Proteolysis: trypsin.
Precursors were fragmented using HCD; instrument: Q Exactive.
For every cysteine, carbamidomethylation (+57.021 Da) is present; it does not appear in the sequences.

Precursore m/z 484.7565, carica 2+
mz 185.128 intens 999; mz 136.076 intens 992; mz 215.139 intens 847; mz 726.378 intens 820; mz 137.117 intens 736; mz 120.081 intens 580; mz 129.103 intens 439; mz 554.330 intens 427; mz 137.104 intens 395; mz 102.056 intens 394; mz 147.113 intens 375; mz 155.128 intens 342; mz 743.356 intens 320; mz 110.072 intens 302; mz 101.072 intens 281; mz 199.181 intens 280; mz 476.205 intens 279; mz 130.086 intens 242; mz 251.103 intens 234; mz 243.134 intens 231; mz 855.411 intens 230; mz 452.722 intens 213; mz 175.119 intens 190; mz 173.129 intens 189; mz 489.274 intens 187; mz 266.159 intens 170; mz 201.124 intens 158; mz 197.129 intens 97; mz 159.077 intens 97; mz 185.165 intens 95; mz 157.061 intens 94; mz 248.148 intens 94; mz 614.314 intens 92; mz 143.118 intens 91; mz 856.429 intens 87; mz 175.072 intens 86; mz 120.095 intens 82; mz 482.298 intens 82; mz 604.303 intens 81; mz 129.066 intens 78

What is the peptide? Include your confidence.
  LEGDAALNR[Label:13C(6)15N(4)] (prob. 99%)

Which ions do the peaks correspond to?
102.056 → imm(E)
185.128 → y(1)
215.139 → a(2)
243.134 → b(2)
554.330 → y(5)
726.378 → y(7)
855.411 → y(8)

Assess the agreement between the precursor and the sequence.
The calculated m/z is 484.7554, so the error is +2.3 ppm.

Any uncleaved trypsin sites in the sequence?
It has none.

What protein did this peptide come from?
Protein SGT1 homolog (SUGT1, Q9Y2Z0, Homo sapiens), residues 303 to 311.